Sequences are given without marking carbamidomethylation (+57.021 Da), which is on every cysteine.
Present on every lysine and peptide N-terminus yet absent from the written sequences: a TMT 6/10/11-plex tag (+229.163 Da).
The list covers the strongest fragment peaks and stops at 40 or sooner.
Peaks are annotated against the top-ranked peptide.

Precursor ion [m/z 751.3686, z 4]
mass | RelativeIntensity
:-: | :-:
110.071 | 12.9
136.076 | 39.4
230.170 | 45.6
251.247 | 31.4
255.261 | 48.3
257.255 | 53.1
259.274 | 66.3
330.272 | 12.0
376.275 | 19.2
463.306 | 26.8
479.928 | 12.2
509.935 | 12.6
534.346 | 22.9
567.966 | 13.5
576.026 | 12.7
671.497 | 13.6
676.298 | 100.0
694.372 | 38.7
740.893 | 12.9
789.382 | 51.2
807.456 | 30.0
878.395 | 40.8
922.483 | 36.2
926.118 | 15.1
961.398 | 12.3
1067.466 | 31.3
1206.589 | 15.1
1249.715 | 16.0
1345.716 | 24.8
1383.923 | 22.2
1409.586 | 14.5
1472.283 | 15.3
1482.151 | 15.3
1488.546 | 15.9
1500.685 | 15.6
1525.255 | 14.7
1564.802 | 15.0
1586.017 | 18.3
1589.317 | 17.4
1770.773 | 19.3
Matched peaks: y1 +K at 376.275, y2 +S at 463.306, y3 +A at 534.346, y4 +C at 694.372, y5 +L at 807.456, y6 +D at 922.483, b4 at 676.298, b5 +I at 789.382, b7 +YD at 1067.466, Imm-H at 110.071, Imm-Y at 136.076, tag ion at 230.170
Sequence: ESDDIYDMCKVEHDLCASK
Posterior probability: 0.99
Could also be: none
Modified residues: only the fixed ones; Elemental formula: C118[13C]12H207N28[15N]3O43S3; Monoisotopic mass: 3001.4440 Da; Error: +0.4 ppm; Matched intensity: 43%; Protein: Uncharacterized protein (MGAL_10B006037, A0A8B6E3I9); Position in protein: 101-119; Species: Mytilus galloprovincialis; Neutral mass: 3001.445 Da; Order taken from the database: E1-D4, Y6-D7, M8-H13

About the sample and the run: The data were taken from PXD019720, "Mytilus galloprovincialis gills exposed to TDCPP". The sample comes from Mytilus galloprovincialis. Sample conditions: run type: fraction series; material: gills; mixed conditions: control, solvent control (acetone) and TDCPP 10 µg/L at 7 and 28 days; extract: high pH reversed-phase peptide fraction; fraction: fraction 3. Digestion enzyme: trypsin. The instrument was LTQ Orbitrap Elite.